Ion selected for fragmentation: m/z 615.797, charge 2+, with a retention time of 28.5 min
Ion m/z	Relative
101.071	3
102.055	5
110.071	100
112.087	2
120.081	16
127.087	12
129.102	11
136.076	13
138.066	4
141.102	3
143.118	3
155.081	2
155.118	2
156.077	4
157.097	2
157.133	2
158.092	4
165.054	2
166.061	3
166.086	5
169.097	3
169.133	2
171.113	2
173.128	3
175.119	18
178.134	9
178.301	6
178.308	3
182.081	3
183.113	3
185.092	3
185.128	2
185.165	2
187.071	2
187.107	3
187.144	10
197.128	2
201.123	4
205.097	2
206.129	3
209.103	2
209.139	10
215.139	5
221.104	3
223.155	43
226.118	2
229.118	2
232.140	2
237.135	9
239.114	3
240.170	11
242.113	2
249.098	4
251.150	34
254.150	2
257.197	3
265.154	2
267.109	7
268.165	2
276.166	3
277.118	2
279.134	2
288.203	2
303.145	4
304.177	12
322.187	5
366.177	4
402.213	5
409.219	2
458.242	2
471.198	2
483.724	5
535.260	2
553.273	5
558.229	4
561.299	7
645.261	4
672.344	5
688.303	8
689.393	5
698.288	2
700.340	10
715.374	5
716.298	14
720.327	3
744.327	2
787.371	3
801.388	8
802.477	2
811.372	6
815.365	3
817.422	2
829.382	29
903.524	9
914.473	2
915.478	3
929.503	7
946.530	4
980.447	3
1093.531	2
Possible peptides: {"HLASSGFEHVF": 0.99}
Intensity explained: 55%
Precursor neutral mass: 1229.579 Da
Ions assigned:
immonium E: 102.055
immonium H: 110.071
immonium F: 120.081
int(LA-CO): 157.133
y1+: 166.086
int(LA): 185.128
int(GF): 205.097
int(HV-CO): 209.139
a2+: 223.155
int(HV): 237.135
int(EH-CO): 239.114
int(EH-H2O): 249.098
b2+: 251.150
y2+: 265.154
int(EH): 267.109
int(FE): 277.118
b3-H2O+: 304.177
b3+: 322.187
int(EHV): 366.177
y3+: 402.213
b4+: 409.219
int(GFEH): 471.198
b9++: 483.724
b6-H2O+: 535.260
b6+: 553.273
a7+: 672.344
b7+: 700.340
a8+: 801.388
b8-H2O+: 811.372
b8+: 829.382
y9+: 980.447
y10+: 1093.531

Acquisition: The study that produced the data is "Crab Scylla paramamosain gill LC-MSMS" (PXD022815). Organism: Scylla paramamosain. Peptides were produced with trypsin as the protease. The instrument was Orbitrap Fusion Lumos, and the fragmentation method was HCD.